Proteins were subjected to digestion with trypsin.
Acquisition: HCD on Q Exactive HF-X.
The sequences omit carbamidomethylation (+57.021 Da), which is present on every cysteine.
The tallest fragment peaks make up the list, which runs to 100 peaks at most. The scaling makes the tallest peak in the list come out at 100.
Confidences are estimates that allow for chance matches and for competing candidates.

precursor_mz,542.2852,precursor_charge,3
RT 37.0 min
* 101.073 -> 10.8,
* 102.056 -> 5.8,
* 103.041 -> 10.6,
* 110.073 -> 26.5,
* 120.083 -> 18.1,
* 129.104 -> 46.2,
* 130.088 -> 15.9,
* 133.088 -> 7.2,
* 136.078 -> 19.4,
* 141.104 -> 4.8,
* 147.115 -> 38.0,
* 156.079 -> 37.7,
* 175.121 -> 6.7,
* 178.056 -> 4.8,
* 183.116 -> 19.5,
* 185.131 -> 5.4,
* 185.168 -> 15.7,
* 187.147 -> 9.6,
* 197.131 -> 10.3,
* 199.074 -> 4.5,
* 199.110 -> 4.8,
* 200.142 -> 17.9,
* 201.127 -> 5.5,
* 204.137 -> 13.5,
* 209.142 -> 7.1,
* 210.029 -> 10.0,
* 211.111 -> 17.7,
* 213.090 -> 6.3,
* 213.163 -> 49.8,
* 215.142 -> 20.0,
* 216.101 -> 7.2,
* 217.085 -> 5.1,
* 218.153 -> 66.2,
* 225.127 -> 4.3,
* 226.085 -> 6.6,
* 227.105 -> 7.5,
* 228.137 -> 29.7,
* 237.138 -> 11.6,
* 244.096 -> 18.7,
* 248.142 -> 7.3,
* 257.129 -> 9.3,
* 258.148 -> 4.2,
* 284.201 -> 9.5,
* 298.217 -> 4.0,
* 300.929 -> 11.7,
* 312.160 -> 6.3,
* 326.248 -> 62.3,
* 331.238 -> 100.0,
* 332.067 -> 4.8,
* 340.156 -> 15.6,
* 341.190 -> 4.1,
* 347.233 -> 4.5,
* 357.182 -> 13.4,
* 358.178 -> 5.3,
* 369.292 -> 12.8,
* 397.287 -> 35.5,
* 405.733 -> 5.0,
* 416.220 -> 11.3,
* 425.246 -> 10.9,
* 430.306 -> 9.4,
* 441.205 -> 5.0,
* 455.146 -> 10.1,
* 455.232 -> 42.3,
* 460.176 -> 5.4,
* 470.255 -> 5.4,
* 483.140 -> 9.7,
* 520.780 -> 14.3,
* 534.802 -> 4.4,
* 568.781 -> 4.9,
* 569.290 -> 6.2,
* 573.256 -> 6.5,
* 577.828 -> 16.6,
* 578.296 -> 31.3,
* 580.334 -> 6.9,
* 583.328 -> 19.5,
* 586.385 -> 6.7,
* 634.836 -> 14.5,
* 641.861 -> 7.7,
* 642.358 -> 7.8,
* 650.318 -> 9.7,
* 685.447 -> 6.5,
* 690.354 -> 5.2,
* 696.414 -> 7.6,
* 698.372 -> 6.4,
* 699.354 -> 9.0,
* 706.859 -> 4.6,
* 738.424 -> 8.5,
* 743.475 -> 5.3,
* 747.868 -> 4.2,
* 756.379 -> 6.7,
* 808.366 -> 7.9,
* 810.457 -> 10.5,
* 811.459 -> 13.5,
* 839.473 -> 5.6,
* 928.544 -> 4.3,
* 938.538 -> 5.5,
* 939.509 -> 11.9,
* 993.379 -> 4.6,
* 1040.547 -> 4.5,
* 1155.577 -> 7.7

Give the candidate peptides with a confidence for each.
LNELDTENIKPTTH (prob. 99%)

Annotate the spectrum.
102.056,Imm-E
110.073,Imm-H
156.079,y1
200.142,a2
211.111,b2-NH3
228.137,b2
257.129,y2
340.156,b3-NH3
357.182,b3
358.178,y3
405.733,y7 2+
455.232,y4
460.176,int(DTEN)
470.255,y8 2+
520.780,y9 2+
569.290,y10-H2O 2+
578.296,y10 2+
583.328,y5
634.836,y11 2+
690.354,y12-H2O 2+
696.414,y6
699.354,y12 2+
747.868,y13-NH3 2+
756.379,y13 2+
810.457,y7
939.509,y8
1040.547,y9
1155.577,y10

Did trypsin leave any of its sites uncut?
There are none.